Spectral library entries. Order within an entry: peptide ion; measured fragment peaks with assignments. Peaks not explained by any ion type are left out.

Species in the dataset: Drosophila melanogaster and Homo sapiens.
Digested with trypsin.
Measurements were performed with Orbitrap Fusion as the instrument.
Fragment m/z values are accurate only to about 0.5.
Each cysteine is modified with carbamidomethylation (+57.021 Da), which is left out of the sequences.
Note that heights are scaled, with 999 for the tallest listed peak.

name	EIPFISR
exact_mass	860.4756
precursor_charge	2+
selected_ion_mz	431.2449
ProductMz, intensity, label
120.29, 29, imm(F)
158.23, 22, y1-NH3
175.29, 129, y1
215.27, 799, a2
225.22, 33, b2-H2O
243.23, 45, b2
245.20, 289, y2-NH3
262.22, 137, y2
310.32, 677, y5^2
357.32, 23, y3-H2O
358.22, 82, y3-NH3
359.18, 16, y3-NH3 isotope
375.21, 474, y3
376.17, 73, y3 isotope
505.25, 25, y4-NH3
522.27, 735, y4
523.20, 190, y4 isotope
601.26, 40, y5-H2O
619.26, 999, y5
620.16, 340, y5 isotope
END
Confidence: 99%